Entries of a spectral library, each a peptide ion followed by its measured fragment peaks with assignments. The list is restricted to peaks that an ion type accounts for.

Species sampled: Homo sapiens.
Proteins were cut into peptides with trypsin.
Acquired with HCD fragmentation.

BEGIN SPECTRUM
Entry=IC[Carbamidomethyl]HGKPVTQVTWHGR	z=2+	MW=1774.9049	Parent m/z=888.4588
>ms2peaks
m/z 110.071 (I 38.4) imm H, m/z 195.087 (I 21.9) int. HG, m/z 232.140 (I 5.7) y2, m/z 298.096 (I 10.2) int. C[Carbamidomethyl]H, m/z 323.182 (I 37.0) int. HGK, m/z 369.200 (I 3.4) y3, m/z 393.170 (I 3.5) b3-H2O, m/z 411.179 (I 23.9) b3, m/z 468.202 (I 12.0) b4, m/z 483.216 (I 6.1) int. C[Carbamidomethyl]HGK
m/z 555.276 (I 4.5) y4, m/z 596.297 (I 31.0) b5, m/z 654.863 (I 3.8) y11++, m/z 656.330 (I 3.8) y5, m/z 751.898 (I 27.1) y13++, m/z 752.403 (I 34.3) y13++ isotope, m/z 755.395 (I 4.3) y6, m/z 831.908 (I 5.5) y14++, m/z 832.416 (I 9.6) y14++ isotope, m/z 879.947 (I 3.5) prec-NH3++
m/z 984.495 (I 10.0) y8, m/z 1163.606 (I 5.1) y10-NH3, m/z 1180.622 (I 100.0) y10, m/z 1308.729 (I 3.8) y11, m/z 1365.740 (I 18.7) y12, m/z 1502.798 (I 3.6) y13
END SPECTRUM
Estimated probability: 99%